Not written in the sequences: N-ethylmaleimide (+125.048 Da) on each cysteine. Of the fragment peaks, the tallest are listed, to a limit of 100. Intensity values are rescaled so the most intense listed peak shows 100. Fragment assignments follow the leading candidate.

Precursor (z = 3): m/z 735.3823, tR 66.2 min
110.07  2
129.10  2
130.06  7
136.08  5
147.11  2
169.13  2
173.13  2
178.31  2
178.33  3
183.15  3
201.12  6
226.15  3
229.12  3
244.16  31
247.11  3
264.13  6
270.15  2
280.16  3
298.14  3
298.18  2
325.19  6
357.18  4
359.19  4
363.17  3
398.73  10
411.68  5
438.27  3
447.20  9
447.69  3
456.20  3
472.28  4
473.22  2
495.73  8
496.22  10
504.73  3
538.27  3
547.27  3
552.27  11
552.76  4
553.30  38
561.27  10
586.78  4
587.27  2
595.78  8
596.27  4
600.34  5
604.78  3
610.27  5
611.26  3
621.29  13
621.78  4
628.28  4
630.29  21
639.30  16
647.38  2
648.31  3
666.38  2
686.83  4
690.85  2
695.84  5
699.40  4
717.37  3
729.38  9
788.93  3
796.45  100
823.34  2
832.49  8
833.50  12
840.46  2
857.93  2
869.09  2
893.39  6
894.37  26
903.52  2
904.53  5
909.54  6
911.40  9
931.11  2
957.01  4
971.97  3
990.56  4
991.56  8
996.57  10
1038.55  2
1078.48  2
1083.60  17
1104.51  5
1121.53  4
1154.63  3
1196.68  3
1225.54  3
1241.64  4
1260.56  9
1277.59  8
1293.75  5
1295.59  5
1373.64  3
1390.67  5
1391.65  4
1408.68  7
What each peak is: y1 +K 147.11, y2 +P 244.16, y3 +D 359.19, y4 +L 472.28, y5 +Q 600.34, y6 +V 699.40, y7 +P 796.45, y7++ 398.73, y8 +L 909.54, y9 +S 996.57, y10 +S 1083.60, y11 +L 1196.68, y12 +P 1293.75, y12++ 647.38, y15++ +PDA 788.93, y18++ +AQH 957.01, y19++ +Y 1038.55, b3 +QYA 363.17, b5 +QH 628.28, b8 +PDA 911.40, b8++ 456.20, b9++ +P 504.73, b10 +L 1121.53, b10++ 561.27, b12 +SS 1295.59, b12++ 648.31, b13 +L 1408.68, y1-H2O 129.10, y2-H2O 226.15, b5-H2O 610.27, b5-NH3 611.26, b7-NH3 823.34, b7-H2O++ 411.68, b8-H2O 893.39, b8-NH3 894.37, b8-H2O++ 447.20, b8-NH3++ 447.69, b9-H2O++ 495.73, b9-NH3++ 496.22, b10-NH3 1104.51, b10-H2O++ 552.27, b10-NH3++ 552.76, b11-H2O++ 595.78, b11-NH3++ 596.27, b12-H2O 1277.59, b12-H2O++ 639.30, b13-H2O 1390.67, b13-NH3 1391.65, b13-H2O++ 695.84, b16-H2O++ 857.93, b18-H2O++ 971.97, a2 264.13, p-H2O+++ 729.38, internal LS-CO 173.13, internal LS 201.12, internal LD 229.12, internal PLS-H2O 280.16, internal PLS 298.18, internal PVQ 325.19, internal QLD 357.18, internal LPVQ 438.27, internal PVQLD 553.30, H immonium 110.07, Y immonium 136.08
Possible peptides:
1. QYAQHPDAPLSSLPVQLDPK - 0.99
Modified residues: none
Elemental formula: C99H154N26O31
Calculated monoisotopic mass: 2203.1273 Da
Share of listed intensity explained: 76%
Backbone bonds with an ion: 16 of 19
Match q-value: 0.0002
Measured neutral mass: 2203.125 Da
Termini: one end was not made by the enzyme

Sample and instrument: The study's record names Yarrowia lipolytica and Rhodotorula toruloides. Sample conditions: strain: IFO0880; material: cells; method: label-free data-dependent acquisition, Orbitrap Fusion Lumos. The digestion used trypsin. Peptide fragmentation: HCD.